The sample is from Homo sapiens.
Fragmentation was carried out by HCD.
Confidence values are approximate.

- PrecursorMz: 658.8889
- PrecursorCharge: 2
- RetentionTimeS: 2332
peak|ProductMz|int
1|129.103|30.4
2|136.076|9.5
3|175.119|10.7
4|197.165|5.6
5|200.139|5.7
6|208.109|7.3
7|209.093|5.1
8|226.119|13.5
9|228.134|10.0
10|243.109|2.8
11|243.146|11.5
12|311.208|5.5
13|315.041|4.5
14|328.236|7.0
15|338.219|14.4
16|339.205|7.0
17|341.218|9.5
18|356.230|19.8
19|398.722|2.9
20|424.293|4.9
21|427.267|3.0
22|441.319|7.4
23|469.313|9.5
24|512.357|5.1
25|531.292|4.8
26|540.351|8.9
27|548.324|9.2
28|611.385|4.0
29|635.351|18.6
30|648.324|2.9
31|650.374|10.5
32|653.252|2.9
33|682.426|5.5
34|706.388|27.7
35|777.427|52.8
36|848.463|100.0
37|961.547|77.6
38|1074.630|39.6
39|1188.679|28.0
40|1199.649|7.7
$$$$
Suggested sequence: KNILAAASPYIR
Posterior probability: 0.99
Mods: none
Elemental formula: C60H101N17O16
Calculated mass: 1315.7612 Da
Protein: Gigaxonin (GAN, Q9H2C0)
Residues: 45-56
Measured neutral mass: 1315.763 Da
Peaks accounted for:
m/z 136.08: imm(Y)
m/z 175.12: y1
m/z 200.14: NI-CO internal
m/z 226.12: b2-NH3
m/z 228.13: NI internal
m/z 243.15: b2
m/z 328.24: a3
m/z 338.22: b3-H2O
m/z 339.21: b3-NH3
m/z 341.22: NIL internal
m/z 356.23: b3
m/z 441.32: a4
m/z 469.31: b4
m/z 512.36: a5
m/z 531.29: y4-NH3
m/z 540.35: b5
m/z 548.32: y4
m/z 611.39: b6
m/z 635.35: y5
m/z 650.37: precursor-NH3++
m/z 682.43: b7
m/z 706.39: y6
m/z 777.43: y7
m/z 848.46: y8
m/z 961.55: y9
m/z 1074.63: y10
m/z 1188.68: y11